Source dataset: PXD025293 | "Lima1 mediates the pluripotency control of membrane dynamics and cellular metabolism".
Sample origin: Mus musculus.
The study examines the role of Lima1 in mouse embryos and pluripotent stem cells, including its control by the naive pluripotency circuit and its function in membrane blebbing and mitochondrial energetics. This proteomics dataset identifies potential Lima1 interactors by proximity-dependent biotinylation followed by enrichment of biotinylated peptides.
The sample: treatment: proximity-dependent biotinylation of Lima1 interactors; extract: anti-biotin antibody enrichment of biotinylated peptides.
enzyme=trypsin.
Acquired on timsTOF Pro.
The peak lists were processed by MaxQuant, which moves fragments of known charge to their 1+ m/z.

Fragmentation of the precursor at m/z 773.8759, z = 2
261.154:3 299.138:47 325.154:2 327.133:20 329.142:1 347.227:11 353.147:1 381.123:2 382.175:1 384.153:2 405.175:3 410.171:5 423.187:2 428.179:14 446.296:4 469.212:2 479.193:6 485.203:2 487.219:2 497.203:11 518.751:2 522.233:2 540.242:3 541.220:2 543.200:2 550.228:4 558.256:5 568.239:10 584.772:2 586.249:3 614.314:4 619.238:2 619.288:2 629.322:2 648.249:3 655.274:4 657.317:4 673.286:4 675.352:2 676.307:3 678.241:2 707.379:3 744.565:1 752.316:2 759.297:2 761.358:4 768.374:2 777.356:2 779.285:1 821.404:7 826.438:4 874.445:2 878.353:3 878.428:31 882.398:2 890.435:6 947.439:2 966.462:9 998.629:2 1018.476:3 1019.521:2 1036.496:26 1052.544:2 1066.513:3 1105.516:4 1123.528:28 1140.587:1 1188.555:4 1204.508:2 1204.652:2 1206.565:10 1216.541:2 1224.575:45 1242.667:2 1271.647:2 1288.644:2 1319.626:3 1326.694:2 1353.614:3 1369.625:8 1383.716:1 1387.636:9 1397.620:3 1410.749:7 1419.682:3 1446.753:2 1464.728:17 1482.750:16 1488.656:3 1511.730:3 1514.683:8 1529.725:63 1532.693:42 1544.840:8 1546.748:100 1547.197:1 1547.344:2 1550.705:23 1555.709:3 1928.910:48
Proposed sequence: QMFHIITGPNM[Oxidation]GGK, probability 0.90
PTMs: oxidation on M11
Calculated mass: 1545.7432 Da
Cleavages seen: 7 of 13
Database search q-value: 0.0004
Measured neutral mass: 1545.737 Da
Interpreted peaks: precursor at 1546.748; y9 at 890.435; b5 at 657.317; y9-CH4SO at 826.438; y7 at 676.307; y3 at 261.154; y5 at 522.233; a5 at 629.322; y6 at 619.288; y8 at 777.356; y11 at 1140.587